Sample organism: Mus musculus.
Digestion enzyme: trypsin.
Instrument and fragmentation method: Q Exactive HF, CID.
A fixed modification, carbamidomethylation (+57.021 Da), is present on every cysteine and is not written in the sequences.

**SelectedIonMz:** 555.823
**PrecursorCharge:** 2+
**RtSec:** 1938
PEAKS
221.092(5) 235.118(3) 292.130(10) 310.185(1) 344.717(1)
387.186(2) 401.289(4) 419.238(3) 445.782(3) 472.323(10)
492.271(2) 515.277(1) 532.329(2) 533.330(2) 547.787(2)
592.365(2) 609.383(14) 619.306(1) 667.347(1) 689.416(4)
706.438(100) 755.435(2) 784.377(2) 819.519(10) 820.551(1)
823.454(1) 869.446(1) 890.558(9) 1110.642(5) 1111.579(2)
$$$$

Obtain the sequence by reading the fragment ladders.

Neutral mass 1109.631 Da (precursor m/z 555.823, 2+).

y series, read from the C-terminus, starting from water plus a proton (19.018):
y(n) 401.289: +382.271 = a stretch of undetermined residues
y(n) 472.323: +71.034 = A
y(n) 609.383: +137.060 = H
y(n) 706.438: +97.055 = P
y(n) 819.519: +113.081 = L/I
y(n) 890.558: +71.039 = A
From the end of the y ladder to the whole peptide (MH+): 220.08 = a gap (could be G + Y, in either order)

Here is the b series, read from the N-terminus and starting from a proton (1.007):
b2 221.092: +220.085 = a gap (could be G + Y, in either order)
b3 292.130: +71.038 = A
b(n) 823.454: +531.324 = a stretch of undetermined residues
MH+ minus water minus the last b ion: 269.17 = a gap (could be L/I + R, in either order)

Between the cleavages of b 823.454 and y 401.289, by the precursor mass: 113.10 = L/I

Reading, N- to C-terminus: [gap 220.085]ALPHAL[gap 269.17] (unresolved stretches are given as masses). L is written for L/I.

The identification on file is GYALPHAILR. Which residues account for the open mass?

GY accounts for the 220.085 gap (calc. 220.085).
LR accounts for the 269.17 gap (calc. 269.185).
Total: 1109.635 Da calculated, 1109.631 Da from the precursor.

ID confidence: very strong, 99%
Ion assignments:
b2 221.09
int PH 235.12
b3 292.13
y3 401.29
int ALPH 419.24
y8(2+) 445.78
y4 472.32
y5 609.38
y6-NH3 689.42
y6 706.44
y7 819.52
b8 823.45
y8 890.56
prec 1110.64